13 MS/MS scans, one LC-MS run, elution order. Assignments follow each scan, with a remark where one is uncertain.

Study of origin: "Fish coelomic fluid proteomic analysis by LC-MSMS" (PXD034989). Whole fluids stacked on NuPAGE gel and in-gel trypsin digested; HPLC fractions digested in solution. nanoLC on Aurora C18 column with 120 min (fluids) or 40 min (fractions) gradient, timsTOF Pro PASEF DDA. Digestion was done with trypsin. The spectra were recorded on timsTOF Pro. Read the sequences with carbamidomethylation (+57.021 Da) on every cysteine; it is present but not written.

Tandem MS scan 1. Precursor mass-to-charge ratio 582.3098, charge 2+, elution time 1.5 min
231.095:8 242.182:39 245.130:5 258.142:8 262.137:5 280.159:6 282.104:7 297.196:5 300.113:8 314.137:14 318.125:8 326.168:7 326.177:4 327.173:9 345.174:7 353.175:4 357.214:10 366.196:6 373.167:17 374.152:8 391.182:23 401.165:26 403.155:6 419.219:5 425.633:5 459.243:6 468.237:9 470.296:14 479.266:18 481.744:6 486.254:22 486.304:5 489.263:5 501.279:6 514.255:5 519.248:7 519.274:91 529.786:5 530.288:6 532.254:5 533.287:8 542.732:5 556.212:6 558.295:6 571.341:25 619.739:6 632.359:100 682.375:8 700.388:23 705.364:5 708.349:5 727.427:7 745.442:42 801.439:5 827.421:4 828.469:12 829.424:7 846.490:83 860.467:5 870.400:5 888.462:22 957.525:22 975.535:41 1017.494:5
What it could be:
- STETIIKDEK	0.99
Cleavages seen: 8 of 9
Stretches of unproven order: S1-T2
Peak assignments:
231.095 8 internal TE
242.182 39 none
245.130 5 none
258.142 8 y2-H2O
262.137 5 none
280.159 6 none
282.104 7 none
297.196 5 none
300.113 8 b3-H2O
314.137 14 none
318.125 8 b3
326.168 7 none
326.177 4 none
327.173 9 none
345.174 7 none
353.175 4 none
357.214 10 internal IKD
366.196 6 none
373.167 17 y3-H2O
374.152 8 y3-NH3
391.182 23 y3
401.165 26 b4-H2O
403.155 6 none
419.219 5 none
425.633 5 none
459.243 6 none
468.237 9 none
470.296 14 internal IIKD
479.266 18 y8-H2O++
481.744 6 none
486.254 22 internal IKDE
486.304 5 none
489.263 5 none
501.279 6 none
514.255 5 b5-H2O
519.248 7 none
519.274 91 y4
529.786 5 y9-H2O++
530.288 6 y9-NH3++
532.254 5 b5
533.287 8 none
542.732 5 none
556.212 6 none
558.295 6 none
571.341 25 none
619.739 6 none
632.359 100 y5
682.375 8 none
700.388 23 none
705.364 5 none
708.349 5 none
727.427 7 y6-H2O
745.442 42 y6
801.439 5 none
827.421 4 none
828.469 12 y7-H2O
829.424 7 none
846.490 83 y7
860.467 5 a8
870.400 5 none
888.462 22 b8
957.525 22 y8-H2O
975.535 41 y8
1017.494 5 b9

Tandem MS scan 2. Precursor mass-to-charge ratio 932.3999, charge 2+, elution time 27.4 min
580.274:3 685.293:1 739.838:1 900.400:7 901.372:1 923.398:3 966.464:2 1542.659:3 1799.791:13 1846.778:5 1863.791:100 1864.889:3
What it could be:
- YGTHYM(ox)EEGSLGGQYR	0.60
Peak assignments:
580.274 3 y5
685.293 1 none
739.838 1 none
900.400 7 parent-CH4SO++
901.372 1 none
923.398 3 parent-H2O++
966.464 2 y9
1542.659 3 y13
1799.791 13 none
1846.778 5 none
1863.791 100 parent
1864.889 3 none

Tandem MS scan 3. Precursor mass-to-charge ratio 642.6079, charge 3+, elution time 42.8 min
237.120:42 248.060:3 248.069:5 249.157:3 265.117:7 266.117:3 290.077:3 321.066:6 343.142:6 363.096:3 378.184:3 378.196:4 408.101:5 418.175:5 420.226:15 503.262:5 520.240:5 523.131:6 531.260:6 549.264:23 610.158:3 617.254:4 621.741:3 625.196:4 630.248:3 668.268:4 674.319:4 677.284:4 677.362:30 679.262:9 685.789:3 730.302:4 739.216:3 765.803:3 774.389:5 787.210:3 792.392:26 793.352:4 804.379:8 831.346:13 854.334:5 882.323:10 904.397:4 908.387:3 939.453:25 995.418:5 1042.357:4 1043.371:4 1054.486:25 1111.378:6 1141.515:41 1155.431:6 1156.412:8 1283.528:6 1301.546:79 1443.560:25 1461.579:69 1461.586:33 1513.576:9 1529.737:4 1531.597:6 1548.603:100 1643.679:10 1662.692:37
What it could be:
- TYLSCCSDFDKECLK	0.99
Cleavages seen: 11 of 14
Stretches of unproven order: T1-Y2, C13-K15
Peak assignments:
237.120 42 a2
248.060 3 none
248.069 5 internal SC
249.157 3 none
265.117 7 b2
266.117 3 none
290.077 3 internal EC
321.066 6 internal CC
343.142 6 none
363.096 3 internal CSD
378.184 3 none
378.196 4 b3
408.101 5 internal SCC
418.175 5 internal KEC
420.226 15 y3
503.262 5 none
520.240 5 internal FDKE
523.131 6 none
531.260 6 y4-H2O
549.264 23 y4
610.158 3 none
617.254 4 none
621.741 3 none
625.196 4 none
630.248 3 none
668.268 4 none
674.319 4 none
677.284 4 none
677.362 30 y5
679.262 9 none
685.789 3 none
730.302 4 none
739.216 3 none
765.803 3 y12-H2O++
774.389 5 y6-H2O
787.210 3 none
792.392 26 y6
793.352 4 none
804.379 8 none
831.346 13 y13++
854.334 5 none
882.323 10 none
904.397 4 none
908.387 3 none
939.453 25 y7
995.418 5 none
1042.357 4 none
1043.371 4 none
1054.486 25 y8
1111.378 6 none
1141.515 41 y9
1155.431 6 none
1156.412 8 none
1283.528 6 y10-H2O
1301.546 79 y10
1443.560 25 y11-H2O
1461.579 69 y11
1461.586 33 none
1513.576 9 none
1529.737 4 none
1531.597 6 y12-NH3
1548.603 100 y12
1643.679 10 y13-H2O
1662.692 37 none

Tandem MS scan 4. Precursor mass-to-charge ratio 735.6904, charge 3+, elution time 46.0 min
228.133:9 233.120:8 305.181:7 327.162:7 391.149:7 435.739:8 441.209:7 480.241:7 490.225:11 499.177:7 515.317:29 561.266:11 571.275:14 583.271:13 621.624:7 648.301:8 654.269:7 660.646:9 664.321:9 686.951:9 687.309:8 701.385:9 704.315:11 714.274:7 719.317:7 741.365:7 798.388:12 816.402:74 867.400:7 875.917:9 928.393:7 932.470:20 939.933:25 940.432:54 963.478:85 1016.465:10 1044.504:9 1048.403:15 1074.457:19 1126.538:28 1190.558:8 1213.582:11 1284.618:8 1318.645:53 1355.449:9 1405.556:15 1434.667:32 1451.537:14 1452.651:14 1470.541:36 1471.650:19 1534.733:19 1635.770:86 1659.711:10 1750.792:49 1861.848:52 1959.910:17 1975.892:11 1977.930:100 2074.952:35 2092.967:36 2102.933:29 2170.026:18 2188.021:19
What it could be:
- INVQDTSEKEELTFCVHR	0.99
Cleavages seen: 9 of 17
Stretches of unproven order: I1-N2, S7-E8, L12-F14, C15-R18
Peak assignments:
228.133 9 b2
233.120 8 none
305.181 7 none
327.162 7 none
391.149 7 none
435.739 8 none
441.209 7 none
480.241 7 none
490.225 11 none
499.177 7 none
515.317 29 none
561.266 11 none
571.275 14 y4
583.271 13 none
621.624 7 none
648.301 8 none
654.269 7 none
660.646 9 none
664.321 9 none
686.951 9 none
687.309 8 none
701.385 9 none
704.315 11 none
714.274 7 none
719.317 7 none
741.365 7 none
798.388 12 none
816.402 74 none
867.400 7 y14-NH3++
875.917 9 none
928.393 7 none
932.470 20 y7
939.933 25 y15++
940.432 54 y15++ isotope
963.478 85 none
1016.465 10 none
1044.504 9 y8-NH3
1048.403 15 none
1074.457 19 none
1126.538 28 b10-H2O
1190.558 8 y9
1213.582 11 none
1284.618 8 none
1318.645 53 y10
1355.449 9 none
1405.556 15 none
1434.667 32 none
1451.537 14 none
1452.651 14 none
1470.541 36 none
1471.650 19 none
1534.733 19 y12
1635.770 86 y13
1659.711 10 none
1750.792 49 y14
1861.848 52 y15-NH3
1959.910 17 y16-H2O
1975.892 11 none
1977.930 100 y16
2074.952 35 y17-NH3
2092.967 36 none
2102.933 29 none
2170.026 18 none
2188.021 19 none

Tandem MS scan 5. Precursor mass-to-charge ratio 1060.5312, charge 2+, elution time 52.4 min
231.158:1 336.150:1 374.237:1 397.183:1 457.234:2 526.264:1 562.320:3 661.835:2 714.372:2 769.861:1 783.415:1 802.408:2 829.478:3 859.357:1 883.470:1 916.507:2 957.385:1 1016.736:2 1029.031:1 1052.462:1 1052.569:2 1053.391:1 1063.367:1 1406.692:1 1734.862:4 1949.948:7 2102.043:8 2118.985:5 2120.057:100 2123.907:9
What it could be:
- AVSQAGSLSQM(ox)GASGPLTSLGGK	0.90
Cleavages seen: 8 of 22
Stretches of unproven order: A1-V2, S3-Q4, G6-L8, S9-A13, G15-L17, T18-S19, L20-K23
Peak assignments:
231.158 1 none
336.150 1 none
374.237 1 y4
397.183 1 none
457.234 2 b5
526.264 1 none
562.320 3 y6
661.835 2 none
714.372 2 b8
769.861 1 none
783.415 1 none
802.408 2 none
829.478 3 y9
859.357 1 none
883.470 1 none
916.507 2 y10
957.385 1 none
1016.736 2 none
1029.031 1 none
1052.462 1 none
1052.569 2 none
1053.391 1 none
1063.367 1 none
1406.692 1 y15
1734.862 4 y19
1949.948 7 y21
2102.043 8 none
2118.985 5 none
2120.057 100 parent
2123.907 9 none

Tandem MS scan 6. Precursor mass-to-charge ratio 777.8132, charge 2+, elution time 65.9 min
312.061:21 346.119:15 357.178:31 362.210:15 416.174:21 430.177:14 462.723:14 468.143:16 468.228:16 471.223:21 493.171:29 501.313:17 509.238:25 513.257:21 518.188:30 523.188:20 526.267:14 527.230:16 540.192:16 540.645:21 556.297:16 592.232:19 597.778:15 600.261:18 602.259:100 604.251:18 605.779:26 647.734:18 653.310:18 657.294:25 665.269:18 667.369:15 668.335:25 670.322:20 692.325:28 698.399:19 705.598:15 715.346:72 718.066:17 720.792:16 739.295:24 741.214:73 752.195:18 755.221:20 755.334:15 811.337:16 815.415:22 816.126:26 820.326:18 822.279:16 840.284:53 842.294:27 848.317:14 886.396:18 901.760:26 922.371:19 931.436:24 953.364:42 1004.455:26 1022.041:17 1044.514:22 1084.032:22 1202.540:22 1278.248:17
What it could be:
- DIQNMIVEECGCS	0.90
Cleavages seen: 5 of 12
Stretches of unproven order: D1-Q3, E8-S13
Peak assignments:
312.061 21 none
346.119 15 none
357.178 31 b3
362.210 15 none
416.174 21 none
430.177 14 none
462.723 14 none
468.143 16 none
468.228 16 none
471.223 21 b4
493.171 29 none
501.313 17 none
509.238 25 none
513.257 21 none
518.188 30 internal VEEC
523.188 20 none
526.267 14 none
527.230 16 none
540.192 16 none
540.645 21 none
556.297 16 none
592.232 19 none
597.778 15 none
600.261 18 none
602.259 100 b5
604.251 18 none
605.779 26 none
647.734 18 none
653.310 18 none
657.294 25 none
665.269 18 none
667.369 15 none
668.335 25 none
670.322 20 none
692.325 28 none
698.399 19 none
705.598 15 none
715.346 72 b6
718.066 17 none
720.792 16 none
739.295 24 none
741.214 73 y6
752.195 18 none
755.221 20 none
755.334 15 none
811.337 16 none
815.415 22 none
816.126 26 none
820.326 18 none
822.279 16 y7-H2O
840.284 53 y7
842.294 27 none
848.317 14 none
886.396 18 none
901.760 26 none
922.371 19 none
931.436 24 none
953.364 42 y8
1004.455 26 none
1022.041 17 none
1044.514 22 none
1084.032 22 none
1202.540 22 none
1278.248 17 none

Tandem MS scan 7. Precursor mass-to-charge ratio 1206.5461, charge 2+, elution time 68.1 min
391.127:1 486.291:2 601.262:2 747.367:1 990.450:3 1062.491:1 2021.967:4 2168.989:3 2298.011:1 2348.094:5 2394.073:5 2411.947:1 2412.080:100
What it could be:
- NEM(ox)PISCYQVLAQDCTPELK	0.90
Cleavages seen: 6 of 19
Stretches of unproven order: N1-E2, P4-I5, S6-A12, Q13-D14, C15-T16, P17-K20
Peak assignments:
391.127 1 b3
486.291 2 y4
601.262 2 b5
747.367 1 y6
990.450 3 y8
1062.491 1 none
2021.967 4 y17
2168.989 3 y18
2298.011 1 none
2348.094 5 none
2394.073 5 none
2411.947 1 none
2412.080 100 parent

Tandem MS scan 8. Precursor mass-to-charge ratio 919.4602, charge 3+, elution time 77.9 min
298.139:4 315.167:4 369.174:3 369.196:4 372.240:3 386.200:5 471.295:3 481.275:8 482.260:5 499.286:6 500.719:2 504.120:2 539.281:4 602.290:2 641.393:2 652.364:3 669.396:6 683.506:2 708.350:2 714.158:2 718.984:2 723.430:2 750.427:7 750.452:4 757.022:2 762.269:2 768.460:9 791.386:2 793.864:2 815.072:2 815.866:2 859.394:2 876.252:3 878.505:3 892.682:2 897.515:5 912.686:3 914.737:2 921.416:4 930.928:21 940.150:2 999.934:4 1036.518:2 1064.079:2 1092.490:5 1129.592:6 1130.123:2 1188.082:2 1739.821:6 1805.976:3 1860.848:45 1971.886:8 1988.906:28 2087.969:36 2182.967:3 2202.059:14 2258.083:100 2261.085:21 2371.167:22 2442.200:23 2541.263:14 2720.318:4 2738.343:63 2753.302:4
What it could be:
- QSVAIGLVQPAPATFYDYYEPDRR	0.90
Cleavages seen: 7 of 23
Stretches of unproven order: Q1-S2, G6-L7, P10-R24
Peak assignments:
298.139 4 b3-NH3
315.167 4 b3
369.174 3 b4-NH3
369.196 4 none
372.240 3 none
386.200 5 b4
471.295 3 none
481.275 8 b5-H2O
482.260 5 b5-NH3
499.286 6 b5
500.719 2 none
504.120 2 none
539.281 4 b6-NH3
602.290 2 none
641.393 2 a7
652.364 3 b7-NH3
669.396 6 b7
683.506 2 none
708.350 2 none
714.158 2 none
718.984 2 none
723.430 2 none
750.427 7 none
750.452 4 b8-H2O
757.022 2 none
762.269 2 none
768.460 9 b8
791.386 2 none
793.864 2 none
815.072 2 none
815.866 2 none
859.394 2 none
876.252 3 none
878.505 3 b9-H2O
892.682 2 none
897.515 5 none
912.686 3 none
914.737 2 none
921.416 4 none
930.928 21 y15++
940.150 2 none
999.934 4 none
1036.518 2 none
1064.079 2 none
1092.490 5 none
1129.592 6 none
1130.123 2 none
1188.082 2 none
1739.821 6 none
1805.976 3 none
1860.848 45 y15
1971.886 8 y16-NH3
1988.906 28 y16
2087.969 36 y17
2182.967 3 none
2202.059 14 none
2258.083 100 y19
2261.085 21 none
2371.167 22 y20
2442.200 23 y21
2541.263 14 y22
2720.318 4 none
2738.343 63 none
2753.302 4 none

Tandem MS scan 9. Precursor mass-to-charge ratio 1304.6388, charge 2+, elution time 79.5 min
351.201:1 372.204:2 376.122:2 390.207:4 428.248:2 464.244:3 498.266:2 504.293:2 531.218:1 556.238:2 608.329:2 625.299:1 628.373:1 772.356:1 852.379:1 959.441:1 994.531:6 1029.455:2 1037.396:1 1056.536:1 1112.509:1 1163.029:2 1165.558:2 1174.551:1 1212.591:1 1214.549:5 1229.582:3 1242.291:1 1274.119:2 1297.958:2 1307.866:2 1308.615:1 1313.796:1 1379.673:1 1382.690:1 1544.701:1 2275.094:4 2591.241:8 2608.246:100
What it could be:
- VYAQYEQFTVQGEATNYILSAGR	0.90
Cleavages seen: 6 of 22
Stretches of unproven order: V1-A3, Q4-Y5, E6-F8, T9-V10, Q11-A14, T15-L19, S20-R23
Peak assignments:
351.201 1 none
372.204 2 y4-H2O
376.122 2 none
390.207 4 y4
428.248 2 none
464.244 3 none
498.266 2 none
504.293 2 none
531.218 1 none
556.238 2 none
608.329 2 none
625.299 1 b5
628.373 1 none
772.356 1 none
852.379 1 none
959.441 1 none
994.531 6 y9
1029.455 2 b8
1037.396 1 none
1056.536 1 none
1112.509 1 b9-H2O
1163.029 2 none
1165.558 2 none
1174.551 1 none
1212.591 1 none
1214.549 5 none
1229.582 3 b10
1242.291 1 none
1274.119 2 none
1297.958 2 none
1307.866 2 none
1308.615 1 none
1313.796 1 none
1379.673 1 y13
1382.690 1 none
1544.701 1 none
2275.094 4 y20
2591.241 8 none
2608.246 100 parent

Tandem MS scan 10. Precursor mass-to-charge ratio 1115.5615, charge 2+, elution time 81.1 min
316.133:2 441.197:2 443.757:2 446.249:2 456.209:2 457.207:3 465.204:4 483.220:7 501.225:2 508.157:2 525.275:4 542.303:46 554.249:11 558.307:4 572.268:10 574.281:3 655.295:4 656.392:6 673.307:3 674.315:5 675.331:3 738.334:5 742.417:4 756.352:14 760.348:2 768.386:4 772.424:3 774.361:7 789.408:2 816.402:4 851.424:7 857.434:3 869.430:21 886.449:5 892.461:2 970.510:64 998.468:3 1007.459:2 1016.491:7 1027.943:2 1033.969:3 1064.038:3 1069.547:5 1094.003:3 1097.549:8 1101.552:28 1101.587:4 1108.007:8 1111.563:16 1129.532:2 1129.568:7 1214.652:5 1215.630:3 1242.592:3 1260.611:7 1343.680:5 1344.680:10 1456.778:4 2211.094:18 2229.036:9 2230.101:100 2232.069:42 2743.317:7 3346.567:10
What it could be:
- GTEAAAATTIEIMPMSLPGNVR	0.90
Cleavages seen: 10 of 21
Stretches of unproven order: G1-A6, P14-M15, S16-L17, P18-R22
Peak assignments:
316.133 2 internal PMS
441.197 2 none
443.757 2 none
446.249 2 none
456.209 2 none
457.207 3 none
465.204 4 none
483.220 7 b6-H2O
501.225 2 b6
508.157 2 none
525.275 4 y5-NH3
542.303 46 y5
554.249 11 b7-H2O
558.307 4 none
572.268 10 b7
574.281 3 none
655.295 4 b8-H2O
656.392 6 none
673.307 3 b8
674.315 5 none
675.331 3 none
738.334 5 none
742.417 4 y7
756.352 14 b9-H2O
760.348 2 none
768.386 4 none
772.424 3 none
774.361 7 b9
789.408 2 none
816.402 4 none
851.424 7 none
857.434 3 none
869.430 21 b10-H2O
886.449 5 none
892.461 2 y17-NH3++
970.510 64 y9
998.468 3 b11-H2O
1007.459 2 none
1016.491 7 b11
1027.943 2 none
1033.969 3 none
1064.038 3 none
1069.547 5 none
1094.003 3 none
1097.549 8 none
1101.552 28 y10
1101.587 4 none
1108.007 8 none
1111.563 16 b12-H2O
1129.532 2 none
1129.568 7 b12
1214.652 5 y11
1215.630 3 none
1242.592 3 b13-H2O
1260.611 7 b13
1343.680 5 y12
1344.680 10 none
1456.778 4 y13
2211.094 18 none
2229.036 9 none
2230.101 100 none
2232.069 42 none
2743.317 7 none
3346.567 10 none

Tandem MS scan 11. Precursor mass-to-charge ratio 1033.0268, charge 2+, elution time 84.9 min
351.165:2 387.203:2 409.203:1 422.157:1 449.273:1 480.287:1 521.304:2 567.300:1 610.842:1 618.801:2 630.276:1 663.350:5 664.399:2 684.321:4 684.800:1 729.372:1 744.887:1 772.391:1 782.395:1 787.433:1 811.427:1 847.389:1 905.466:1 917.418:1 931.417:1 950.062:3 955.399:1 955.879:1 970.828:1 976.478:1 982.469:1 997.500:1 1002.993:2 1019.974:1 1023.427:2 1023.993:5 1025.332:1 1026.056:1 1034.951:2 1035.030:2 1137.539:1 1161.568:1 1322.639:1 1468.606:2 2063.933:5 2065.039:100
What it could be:
- LPSEQEYTVLELPYLDR	0.90
Cleavages seen: 5 of 16
Stretches of unproven order: P2-E6, T8-L10, E11-L12, P13-R17
Peak assignments:
351.165 2 none
387.203 2 none
409.203 1 b4-H2O
422.157 1 none
449.273 1 none
480.287 1 none
521.304 2 none
567.300 1 none
610.842 1 none
618.801 2 none
630.276 1 none
663.350 5 y5
664.399 2 none
684.321 4 b6
684.800 1 none
729.372 1 none
744.887 1 none
772.391 1 none
782.395 1 none
787.433 1 none
811.427 1 none
847.389 1 b7
905.466 1 y7
917.418 1 none
931.417 1 b8-NH3
950.062 3 none
955.399 1 none
955.879 1 none
970.828 1 none
976.478 1 y16++
982.469 1 none
997.500 1 none
1002.993 2 none
1019.974 1 none
1023.427 2 none
1023.993 5 none
1025.332 1 none
1026.056 1 none
1034.951 2 none
1035.030 2 none
1137.539 1 none
1161.568 1 none
1322.639 1 none
1468.606 2 none
2063.933 5 none
2065.039 100 parent

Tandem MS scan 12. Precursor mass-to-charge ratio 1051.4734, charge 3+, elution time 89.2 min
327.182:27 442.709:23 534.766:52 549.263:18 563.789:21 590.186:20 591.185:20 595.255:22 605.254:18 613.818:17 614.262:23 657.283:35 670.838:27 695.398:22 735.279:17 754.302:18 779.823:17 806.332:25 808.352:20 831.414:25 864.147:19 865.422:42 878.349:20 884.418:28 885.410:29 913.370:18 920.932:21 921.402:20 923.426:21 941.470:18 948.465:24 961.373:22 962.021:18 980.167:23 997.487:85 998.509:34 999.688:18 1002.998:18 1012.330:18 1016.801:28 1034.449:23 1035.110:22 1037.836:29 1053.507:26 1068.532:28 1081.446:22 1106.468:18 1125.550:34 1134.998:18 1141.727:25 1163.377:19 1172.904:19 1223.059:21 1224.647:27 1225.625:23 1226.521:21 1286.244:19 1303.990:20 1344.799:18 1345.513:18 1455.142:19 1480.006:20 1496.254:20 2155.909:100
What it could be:
- QVDAGGDQIIAGVNMNDDIFCLNMDANNK	0.60
Peak assignments:
327.182 27 none
442.709 23 none
534.766 52 none
549.263 18 none
563.789 21 none
590.186 20 none
591.185 20 none
595.255 22 none
605.254 18 y10-NH3++
613.818 17 none
614.262 23 none
657.283 35 none
670.838 27 none
695.398 22 none
735.279 17 none
754.302 18 b8-NH3
779.823 17 none
806.332 25 y7
808.352 20 none
831.414 25 none
864.147 19 none
865.422 42 none
878.349 20 none
884.418 28 b9
885.410 29 none
913.370 18 none
920.932 21 none
921.402 20 none
923.426 21 none
941.470 18 none
948.465 24 none
961.373 22 none
962.021 18 none
980.167 23 none
997.487 85 b10
998.509 34 none
999.688 18 none
1002.998 18 none
1012.330 18 none
1016.801 28 none
1034.449 23 none
1035.110 22 none
1037.836 29 none
1053.507 26 none
1068.532 28 b11
1081.446 22 none
1106.468 18 none
1125.550 34 b12
1134.998 18 y20++
1141.727 25 none
1163.377 19 none
1172.904 19 none
1223.059 21 none
1224.647 27 none
1225.625 23 none
1226.521 21 y10
1286.244 19 none
1303.990 20 none
1344.799 18 none
1345.513 18 none
1455.142 19 none
1480.006 20 none
1496.254 20 none
2155.909 100 y19

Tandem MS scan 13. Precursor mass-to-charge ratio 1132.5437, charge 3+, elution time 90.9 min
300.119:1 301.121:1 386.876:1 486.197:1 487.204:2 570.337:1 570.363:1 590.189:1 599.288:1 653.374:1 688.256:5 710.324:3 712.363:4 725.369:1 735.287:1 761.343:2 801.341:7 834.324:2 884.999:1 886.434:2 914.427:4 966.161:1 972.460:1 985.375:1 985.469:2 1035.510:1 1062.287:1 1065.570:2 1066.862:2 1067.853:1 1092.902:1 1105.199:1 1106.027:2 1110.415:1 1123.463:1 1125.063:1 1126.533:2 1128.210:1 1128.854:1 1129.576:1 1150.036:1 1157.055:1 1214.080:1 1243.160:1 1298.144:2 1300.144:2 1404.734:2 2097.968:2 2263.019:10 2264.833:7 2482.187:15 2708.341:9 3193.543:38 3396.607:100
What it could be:
- SDPCEVILGITLEETECHIVNPKPLDECK	0.90
Cleavages seen: 9 of 28
Stretches of unproven order: S1-D2, C4-V6, G9-T11, E13-C17, H18-K23, P24-K29
Peak assignments:
300.119 1 b3
301.121 1 none
386.876 1 none
486.197 1 internal PCEV
487.204 2 none
570.337 1 none
570.363 1 none
590.189 1 none
599.288 1 none
653.374 1 none
688.256 5 b6
710.324 3 none
712.363 4 internal PCEVIL
725.369 1 y12++
735.287 1 none
761.343 2 y6
801.341 7 b7
834.324 2 none
884.999 1 none
886.434 2 a8
914.427 4 b8
966.161 1 none
972.460 1 none
985.375 1 none
985.469 2 none
1035.510 1 none
1062.287 1 none
1065.570 2 none
1066.862 2 none
1067.853 1 none
1092.902 1 none
1105.199 1 none
1106.027 2 y18++
1110.415 1 none
1123.463 1 none
1125.063 1 none
1126.533 2 parent-H2O+++
1128.210 1 none
1128.854 1 none
1129.576 1 none
1150.036 1 none
1157.055 1 none
1214.080 1 none
1243.160 1 none
1298.144 2 y22++
1300.144 2 none
1404.734 2 none
2097.968 2 y17
2263.019 10 none
2264.833 7 none
2482.187 15 y21
2708.341 9 y23
3193.543 38 y27
3396.607 100 none